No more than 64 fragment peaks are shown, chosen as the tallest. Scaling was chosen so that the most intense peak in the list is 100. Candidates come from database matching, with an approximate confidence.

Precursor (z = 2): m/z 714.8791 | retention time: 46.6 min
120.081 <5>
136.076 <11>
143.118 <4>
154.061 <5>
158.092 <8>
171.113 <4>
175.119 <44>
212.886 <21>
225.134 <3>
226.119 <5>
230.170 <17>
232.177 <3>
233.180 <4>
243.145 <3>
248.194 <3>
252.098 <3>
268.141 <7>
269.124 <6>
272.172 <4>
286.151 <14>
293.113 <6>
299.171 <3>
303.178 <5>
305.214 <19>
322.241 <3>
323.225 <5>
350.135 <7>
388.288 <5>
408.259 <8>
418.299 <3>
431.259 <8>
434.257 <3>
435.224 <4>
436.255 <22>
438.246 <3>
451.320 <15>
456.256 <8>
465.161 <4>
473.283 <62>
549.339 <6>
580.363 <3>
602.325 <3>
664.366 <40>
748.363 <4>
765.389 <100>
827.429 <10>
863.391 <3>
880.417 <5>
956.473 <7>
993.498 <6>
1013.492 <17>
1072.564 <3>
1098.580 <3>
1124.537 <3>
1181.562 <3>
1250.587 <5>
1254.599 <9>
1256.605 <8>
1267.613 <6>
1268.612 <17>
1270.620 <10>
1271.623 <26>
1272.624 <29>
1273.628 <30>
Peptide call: [+304.2071]-MLDYEGLQR
Match confidence: 0.99
PTMs: a TMTpro tag on the N-terminus
Error: +2.3 ppm
Matched intensity: 60%
Cleavages seen: 8 of 8
From protein: Galactocerebrosidase (Galc, G3V6H1)
Protein positions: 212-220
Species: Rattus norvegicus
Measured neutral mass: 1427.744 Da
Order not shown by the fragments: none
Fragment annotation: imm. Y 136.076; internal GL-CO 143.118; y1-NH3 158.092; internal GL 171.113; y1 175.119; y2-NH3 286.151; internal YE 293.113; internal GLQ 299.171; y2 303.178; intact tag 305.214; internal YEG 350.135; a1 408.259; b1 436.255; y4-NH3 456.256; internal DYEG 465.161; y4 473.283; b2 549.339; y5 602.325; b3 664.366; y6-NH3 748.363; y6 765.389; b4 827.429; y7-NH3 863.391; y7 880.417; b5 956.473; y8 993.498; b6 1013.492

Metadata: This one is from Rattus norvegicus. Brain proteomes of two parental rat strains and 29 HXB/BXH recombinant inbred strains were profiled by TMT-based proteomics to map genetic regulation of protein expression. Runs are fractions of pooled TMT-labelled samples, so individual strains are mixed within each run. The sample: material: whole brain. Protease for the digest: trypsin. The instrument was Orbitrap Fusion, and the fragmentation method was HCD.